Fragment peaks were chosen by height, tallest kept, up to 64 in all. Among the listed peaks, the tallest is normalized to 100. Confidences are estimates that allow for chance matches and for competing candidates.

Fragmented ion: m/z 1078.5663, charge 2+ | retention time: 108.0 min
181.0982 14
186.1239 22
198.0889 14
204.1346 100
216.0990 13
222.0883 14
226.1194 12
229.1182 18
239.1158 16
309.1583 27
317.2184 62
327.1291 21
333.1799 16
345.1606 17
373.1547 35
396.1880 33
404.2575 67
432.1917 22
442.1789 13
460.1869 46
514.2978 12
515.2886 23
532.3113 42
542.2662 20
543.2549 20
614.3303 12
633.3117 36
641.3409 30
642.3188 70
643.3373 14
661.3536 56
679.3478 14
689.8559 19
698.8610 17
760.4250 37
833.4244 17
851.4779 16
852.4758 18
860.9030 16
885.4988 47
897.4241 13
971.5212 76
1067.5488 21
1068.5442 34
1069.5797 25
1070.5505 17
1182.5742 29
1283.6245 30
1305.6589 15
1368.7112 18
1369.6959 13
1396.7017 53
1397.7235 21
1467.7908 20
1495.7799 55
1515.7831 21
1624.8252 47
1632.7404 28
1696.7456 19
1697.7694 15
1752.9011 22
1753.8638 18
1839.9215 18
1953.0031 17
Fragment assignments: 204.13 [y2+ +GK] | 317.22 [y3+ +L] | 404.26 [y4+ +S] | 532.31 [y5+ +Q] | 661.35 [y6+ +E] | 760.43 [y7+ +V] | 1305.66 [y12+] | 1515.78 [y14+ +PI] | 971.52 [y18++] | 542.27 [b5+] | 641.34 [b6+ +V] | 851.48 [b8+ +PI] | 1067.55 [b10+ +TD] | 1182.57 [b11+ +N[+0.9840]] | 1283.62 [b12+ +T] | 642.32 [b12++] | 1396.70 [b13+ +I] | 698.86 [b13++] | 1495.78 [b14+ +V] | 1624.83 [b15+ +E] | 1752.90 [b16+ +Q] | 1839.92 [b17+ +S] | 1953.00 [b18+ +L] | 186.12 [y2-H2O+] | 514.30 [y5-H2O+] | 515.29 [y5-NH3+] | 643.34 [y6-H2O+] | 633.31 [b12-H2O++] | 689.86 [b13-H2O++] | 1368.71 [a13+] | 1467.79 [a14+] | 198.09 [int. QS-H2O] | 216.10 [int. QS] | 229.12 [int. VE]
Plausible peptides:
#1 VDGNRVPITDN[+0.9840]TIVEQSLGK | probable
Modified residues: deamidation on N11
Formula: C91H154N26O34
Error: +2.8 ppm
Share of listed intensity explained: 64%
Bonds covered: 13 of 19
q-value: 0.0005
From protein: Large ribosomal subunit protein uL30 (rpl-7, O01802)
Protein's organism: Caenorhabditis elegans
Measured neutral mass: 2155.118 Da
Order taken from the database: V1-D2, G3-R5, P7-I8, T9-D10, G19-K20

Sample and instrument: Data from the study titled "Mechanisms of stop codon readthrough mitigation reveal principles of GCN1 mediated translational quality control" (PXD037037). Organisms in this study: Caenorhabditis elegans and Homo sapiens. Proteolysis: trypsin. Acquisition: HCD on Q Exactive HF.